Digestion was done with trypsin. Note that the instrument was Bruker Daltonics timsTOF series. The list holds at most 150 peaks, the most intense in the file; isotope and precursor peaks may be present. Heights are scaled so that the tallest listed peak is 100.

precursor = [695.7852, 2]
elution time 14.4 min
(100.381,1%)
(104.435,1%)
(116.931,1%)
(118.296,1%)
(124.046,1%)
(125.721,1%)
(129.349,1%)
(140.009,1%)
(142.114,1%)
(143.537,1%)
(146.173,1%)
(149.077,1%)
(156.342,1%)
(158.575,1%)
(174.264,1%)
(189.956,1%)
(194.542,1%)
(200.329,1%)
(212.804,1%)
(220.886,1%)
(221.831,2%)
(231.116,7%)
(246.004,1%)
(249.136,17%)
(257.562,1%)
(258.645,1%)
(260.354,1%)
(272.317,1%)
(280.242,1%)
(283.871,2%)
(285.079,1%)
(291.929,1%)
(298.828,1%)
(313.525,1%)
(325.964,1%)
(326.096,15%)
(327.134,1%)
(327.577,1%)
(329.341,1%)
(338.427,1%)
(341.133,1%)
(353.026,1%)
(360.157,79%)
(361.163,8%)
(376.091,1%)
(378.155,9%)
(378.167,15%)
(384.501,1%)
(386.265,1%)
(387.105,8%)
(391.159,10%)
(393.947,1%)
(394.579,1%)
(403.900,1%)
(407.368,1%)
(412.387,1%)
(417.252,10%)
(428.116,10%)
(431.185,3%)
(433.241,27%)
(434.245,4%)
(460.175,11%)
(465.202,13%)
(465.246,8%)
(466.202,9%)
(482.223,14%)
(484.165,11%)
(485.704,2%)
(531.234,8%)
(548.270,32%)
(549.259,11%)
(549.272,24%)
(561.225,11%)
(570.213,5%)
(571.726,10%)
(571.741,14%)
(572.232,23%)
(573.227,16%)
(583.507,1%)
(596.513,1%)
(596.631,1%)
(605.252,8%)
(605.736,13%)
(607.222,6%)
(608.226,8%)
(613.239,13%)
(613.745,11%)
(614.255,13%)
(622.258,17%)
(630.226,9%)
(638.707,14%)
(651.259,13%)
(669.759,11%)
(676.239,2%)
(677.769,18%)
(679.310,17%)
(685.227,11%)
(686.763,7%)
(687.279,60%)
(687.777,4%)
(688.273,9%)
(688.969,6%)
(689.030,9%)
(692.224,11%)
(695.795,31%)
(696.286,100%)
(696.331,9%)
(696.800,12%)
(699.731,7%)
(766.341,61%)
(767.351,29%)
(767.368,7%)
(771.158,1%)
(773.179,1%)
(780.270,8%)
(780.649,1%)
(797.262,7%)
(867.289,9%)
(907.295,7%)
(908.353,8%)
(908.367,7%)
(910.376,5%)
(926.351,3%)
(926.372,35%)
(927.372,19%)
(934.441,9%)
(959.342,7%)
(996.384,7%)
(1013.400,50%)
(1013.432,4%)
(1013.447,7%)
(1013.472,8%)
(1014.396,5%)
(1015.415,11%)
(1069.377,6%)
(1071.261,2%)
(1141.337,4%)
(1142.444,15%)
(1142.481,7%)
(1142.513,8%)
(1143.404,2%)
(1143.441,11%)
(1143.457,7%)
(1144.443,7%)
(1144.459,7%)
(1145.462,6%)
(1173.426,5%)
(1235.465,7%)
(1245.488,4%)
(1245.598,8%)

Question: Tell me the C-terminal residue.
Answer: It is lysine (K).

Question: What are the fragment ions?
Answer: 231.116 is b(2)-H2O | 360.157 is b(3)-H2O | 361.163 is b(3)-H2O M+1 | 378.167 is b(3) | 433.241 is y(4) | 434.245 is y(4) M+1 | 465.202 is b(4) | 548.270 is y(5) | 571.726 is y(10) 2+ | 607.222 is b(5)-H2O | 613.239 is y(11)-H2O 2+ | 613.745 is y(11)-H2O 2+ M+1 | 622.258 is y(11) 2+ | 679.310 is y(6) | 687.279 is precursor-NH3 2+ | 687.777 is precursor-NH3 2+ M+1 | 766.341 is y(7) | 767.351 is y(7) M+1 | 908.367 is y(8)-H2O | 926.372 is y(8) | 927.372 is y(8) M+1 | 996.384 is y(9)-NH3 | 1013.400 is y(9) | 1069.377 is b(9)-NH3 | 1142.444 is y(10) | 1173.426 is b(10)

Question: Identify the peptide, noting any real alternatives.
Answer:
  FTESC(cam)SMDQSAK, probability 99%

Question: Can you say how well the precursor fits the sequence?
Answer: The theoretical value, m/z 695.7843, yields a relative error of +1.3 ppm.

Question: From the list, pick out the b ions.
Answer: b3, b4 and b10.